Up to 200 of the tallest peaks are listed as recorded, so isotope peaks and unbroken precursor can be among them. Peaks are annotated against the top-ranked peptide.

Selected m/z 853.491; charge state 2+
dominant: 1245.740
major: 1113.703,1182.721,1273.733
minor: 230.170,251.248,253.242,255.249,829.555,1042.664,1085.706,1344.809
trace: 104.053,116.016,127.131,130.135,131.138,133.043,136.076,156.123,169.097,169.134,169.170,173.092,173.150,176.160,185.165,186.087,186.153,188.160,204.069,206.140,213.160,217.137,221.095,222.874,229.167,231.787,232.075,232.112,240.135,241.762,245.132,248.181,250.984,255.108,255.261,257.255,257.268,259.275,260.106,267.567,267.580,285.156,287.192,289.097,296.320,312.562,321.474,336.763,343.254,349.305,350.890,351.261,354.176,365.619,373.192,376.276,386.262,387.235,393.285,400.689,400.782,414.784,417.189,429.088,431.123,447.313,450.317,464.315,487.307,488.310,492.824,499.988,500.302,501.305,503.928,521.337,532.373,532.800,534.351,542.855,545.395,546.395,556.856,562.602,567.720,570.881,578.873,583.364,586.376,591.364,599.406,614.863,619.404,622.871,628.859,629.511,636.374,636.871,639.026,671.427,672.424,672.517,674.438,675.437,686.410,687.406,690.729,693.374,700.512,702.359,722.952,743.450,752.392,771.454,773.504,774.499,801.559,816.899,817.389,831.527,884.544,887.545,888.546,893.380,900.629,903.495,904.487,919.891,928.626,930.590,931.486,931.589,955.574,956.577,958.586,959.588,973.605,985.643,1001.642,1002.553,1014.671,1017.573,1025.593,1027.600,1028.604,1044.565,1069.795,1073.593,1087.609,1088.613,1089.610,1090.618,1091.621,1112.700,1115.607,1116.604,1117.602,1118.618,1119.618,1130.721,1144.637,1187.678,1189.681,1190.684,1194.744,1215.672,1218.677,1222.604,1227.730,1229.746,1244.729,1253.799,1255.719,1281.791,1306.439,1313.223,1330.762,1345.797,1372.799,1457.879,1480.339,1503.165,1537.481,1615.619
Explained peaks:
  221.095 y2 +MA
  343.254 b1 +(+229.16)-I
  700.512 b2 +K(+229.16)
  829.555 b3 +E
  928.626 b4 +V
  985.643 b5 +G
  1042.664 b6 +G
  1113.703 b7 +A
  1273.733 b8 +C(+57.02)
  1372.799 b9 +V
  743.450 b10^2 +L
  1255.719 b8-H2O
  628.859 b8-NH3^2
  672.517 a2
  801.559 a3
  900.629 a4
  1014.671 a6
  1085.706 a7
  1245.740 a8
  1344.809 a9
  186.087 internal GGA
  285.156 internal VGGA
  289.097 internal GAC(+57.02)
  373.192 internal C(+57.02)VL
  586.376 internal K(+229.16)EV
  104.053 immonium M
  133.043 immonium C(cam)
  230.170 cleaved tag
  127.131 tag reporter
  130.135 tag reporter
  131.138 tag reporter
Top hit: (+229.16)-IK(+229.16)EVGGAC(+57.02)VLMA, 0.99
Modifications: a TMT 6/10/11-plex tag on the N-terminus, a TMT 6/10/11-plex tag on K2 and carbamidomethylation on C8 | Elemental formula: C69[13C]8H134N16[15N]2O20S2 | Calculated mass: 1704.9672 Da | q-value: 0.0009 | Protein: Large ribosomal subunit protein uL15 (A0A3Q2D335) | Protein positions: 137-148 | Precursor neutral mass: 1704.967 Da | Residues the ladder does not order: M11-A12

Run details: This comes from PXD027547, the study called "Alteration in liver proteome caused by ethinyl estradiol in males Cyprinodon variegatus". The sample was prepared from Cyprinodon variegatus. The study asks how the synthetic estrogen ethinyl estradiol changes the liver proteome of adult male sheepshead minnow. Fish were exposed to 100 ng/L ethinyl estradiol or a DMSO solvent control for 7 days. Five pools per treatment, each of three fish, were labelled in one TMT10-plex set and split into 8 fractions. Experimental condition: run type: fraction series; material: liver; sex: male; TMT mix: 5 ethinyl estradiol 100 ng/L pools and 5 solvent control (DMSO) pools; time: 7 days exposure. Peptides were generated by digestion with trypsin. The peptides were measured on LTQ Orbitrap Elite.